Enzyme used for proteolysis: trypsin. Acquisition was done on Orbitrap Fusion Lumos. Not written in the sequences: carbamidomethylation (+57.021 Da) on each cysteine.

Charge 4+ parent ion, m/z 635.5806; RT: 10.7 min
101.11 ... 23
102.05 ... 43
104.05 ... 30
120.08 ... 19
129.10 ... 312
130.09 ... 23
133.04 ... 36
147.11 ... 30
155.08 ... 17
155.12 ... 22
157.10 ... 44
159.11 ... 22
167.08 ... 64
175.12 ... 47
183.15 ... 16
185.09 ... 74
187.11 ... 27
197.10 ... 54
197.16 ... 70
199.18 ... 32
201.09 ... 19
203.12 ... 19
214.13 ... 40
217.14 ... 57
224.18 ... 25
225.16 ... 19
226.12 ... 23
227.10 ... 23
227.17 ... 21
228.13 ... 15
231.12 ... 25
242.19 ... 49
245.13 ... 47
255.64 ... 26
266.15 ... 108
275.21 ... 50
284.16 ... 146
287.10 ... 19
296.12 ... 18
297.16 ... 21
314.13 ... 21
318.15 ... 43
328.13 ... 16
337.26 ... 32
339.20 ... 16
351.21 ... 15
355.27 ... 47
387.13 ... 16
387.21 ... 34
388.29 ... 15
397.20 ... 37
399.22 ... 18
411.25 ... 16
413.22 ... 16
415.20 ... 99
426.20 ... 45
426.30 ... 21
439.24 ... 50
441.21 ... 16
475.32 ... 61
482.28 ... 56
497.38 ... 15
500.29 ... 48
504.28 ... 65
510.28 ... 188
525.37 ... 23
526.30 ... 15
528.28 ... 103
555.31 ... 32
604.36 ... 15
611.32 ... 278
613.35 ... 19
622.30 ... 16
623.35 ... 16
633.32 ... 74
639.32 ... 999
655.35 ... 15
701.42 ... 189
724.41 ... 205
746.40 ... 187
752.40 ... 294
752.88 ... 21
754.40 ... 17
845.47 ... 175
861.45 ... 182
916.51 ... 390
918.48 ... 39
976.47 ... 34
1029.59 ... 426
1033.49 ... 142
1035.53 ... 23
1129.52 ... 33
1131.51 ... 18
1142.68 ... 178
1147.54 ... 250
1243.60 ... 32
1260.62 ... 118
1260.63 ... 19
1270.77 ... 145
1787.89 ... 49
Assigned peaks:
y(1): 147.11
y(2): 275.21
y(3): 388.29
y(4): 475.32
y(4)+++: 159.11
y(5): 604.36
y(6): 701.42
y(6)++: 351.21
y(7): 861.45
y(8): 976.47
y(9): 1033.49
y(10): 1147.54
y(11): 1260.62
y(13)++: 752.88
y(16): 1787.89
b(2): 214.13
b(5): 439.24
b(6): 510.28
b(6)++: 255.64
b(7): 639.32
b(8): 752.40
y(1)-H2O: 129.10
y(1)-NH3: 130.09
y(10)-H2O: 1129.52
y(11)-NH3: 1243.60
b(2)-NH3: 197.10
b(7)-NH3: 622.30
b(10)-H2O: 918.48
a(5): 411.25
a(6): 482.28
a(7): 611.32
a(8): 724.41
PGA internal: 226.12
PSV-H2O internal: 266.15
PSV internal: 284.16
NGD internal: 287.10
PES-H2O internal: 296.12
PGAA internal: 297.16
PES internal: 314.13
SVM internal: 318.15
CPE internal: 387.13
PSVM internal: 415.20
PSVML internal: 528.28
PESLK internal: 555.31
Imm-K: 101.11
Imm-E: 102.05
Imm-M: 104.05
Imm-C(cam): 133.04
Rank 1: GRPGAAELPSVMLLNGDCPESLKK
Certainty: 99%
Formula: C108H183N31O35S2; Cleavages seen: 17 of 23; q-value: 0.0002; Observed mass: 2538.293 Da
Likely co-fragmented peptide: KLIAVLESIER (2+, m/z 635.89): y(1) 175.12, b(2) 242.19, b(3) 355.27, b(4) 426.30, y(4) 504.28, b(5) 525.37, y(5) 633.32, y(6) 746.40, y(7) 845.47, y(8) 916.51, y(9) 1029.59, y(10) 1142.68